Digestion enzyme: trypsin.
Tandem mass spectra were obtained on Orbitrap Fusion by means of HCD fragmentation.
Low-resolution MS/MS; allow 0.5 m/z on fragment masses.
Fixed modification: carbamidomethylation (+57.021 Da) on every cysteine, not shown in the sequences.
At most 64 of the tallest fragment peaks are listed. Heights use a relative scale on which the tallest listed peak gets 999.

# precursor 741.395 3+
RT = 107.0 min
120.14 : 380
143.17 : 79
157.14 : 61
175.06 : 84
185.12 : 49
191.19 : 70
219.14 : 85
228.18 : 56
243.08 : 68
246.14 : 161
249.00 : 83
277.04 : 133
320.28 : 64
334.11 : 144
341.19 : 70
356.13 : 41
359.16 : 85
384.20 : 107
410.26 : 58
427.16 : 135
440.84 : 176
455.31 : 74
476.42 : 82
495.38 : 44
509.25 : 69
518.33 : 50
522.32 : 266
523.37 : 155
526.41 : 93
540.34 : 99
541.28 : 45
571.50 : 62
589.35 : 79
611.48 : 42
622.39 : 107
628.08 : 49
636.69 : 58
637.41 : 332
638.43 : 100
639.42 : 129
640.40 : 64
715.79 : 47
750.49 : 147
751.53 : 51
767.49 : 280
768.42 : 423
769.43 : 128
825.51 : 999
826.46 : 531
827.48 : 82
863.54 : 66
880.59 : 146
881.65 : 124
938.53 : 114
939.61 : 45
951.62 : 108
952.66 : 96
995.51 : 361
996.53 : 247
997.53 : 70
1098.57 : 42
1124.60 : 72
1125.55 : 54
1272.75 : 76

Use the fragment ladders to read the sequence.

A neutral mass of 2221.163 Da follows from the precursor at m/z 741.395 with charge 3+.

The y-ion series, read from the C-terminus, with a start of 19.018 (water plus a proton):
y1 175.06: +156.04 = R
y2 246.14: +71.08 = A
y3 359.16: +113.02 = L/I
y4 522.32: +163.16 = Y
y5 637.41: +115.09 = D
y6 768.42: +131.01 = M
y7 825.51: +57.09 = G
y8 938.53: +113.02 = L/I
y9 995.51: +56.98 = G
y10 1124.60: +129.09 = E
The whole peptide (MH+) lies 1097.57 above the last y ion, matching a gap of unknown composition

b ladder, starting at 1.007 for a proton, read from the N-terminus:
b2 185.12: +184.11 = a gap, perhaps A + L/I, or P + S
b4 427.16: +242.04 = a gap, perhaps E + L/I, or K/Q + N
b5 540.34: +113.18 = L/I
b6 639.42: +99.08 = V
b7 767.49: +128.07 = K/Q
b8 880.59: +113.10 = L/I
b9 951.62: +71.03 = A
b10 1098.57: +146.95 = F

From these steps alone: [184.11][242.04]LV(K/Q)LAFEGLGMDYLAR. Each L may be isoleucine.

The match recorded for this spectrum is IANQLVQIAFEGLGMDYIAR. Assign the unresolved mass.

Gap 184.11 -> IA (184.121)
Gap 242.04 -> NQ (242.102)
Total: 2221.157 Da calculated, 2221.163 Da from the precursor.

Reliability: 99%
Peak identities:
* 120.14 = Imm-F
* 175.06 = y(1)+
* 185.12 = b(2)+
* 228.18 = y(2)-H2O+
* 246.14 = y(2)+
* 341.19 = y(3)-H2O+
* 359.16 = y(3)+
* 410.26 = b(4)-NH3+
* 427.16 = b(4)+
* 440.84 = b(8)++
* 476.42 = b(9)++
* 522.32 = y(4)+
* 540.34 = b(5)+
* 541.28 = b(5)+ isotope
* 611.48 = a(6)+
* 622.39 = b(6)-NH3+
* 637.41 = y(5)+
* 638.43 = y(5)+ isotope
* 639.42 = b(6)+
* 640.40 = b(6)+ isotope
* 750.49 = b(7)-NH3+ or y(6)-H2O+
* 767.49 = b(7)+
* 768.42 = y(6)+
* 769.43 = y(6)+ isotope
* 825.51 = y(7)+
* 826.46 = y(7)+ isotope
* 863.54 = b(8)-NH3+
* 880.59 = b(8)+
* 938.53 = y(8)+
* 939.61 = y(8)+ isotope
* 951.62 = b(9)+
* 995.51 = y(9)+
* 996.53 = y(9)+ isotope
* 1098.57 = b(10)+
* 1124.60 = y(10)+
* 1125.55 = y(10)+ isotope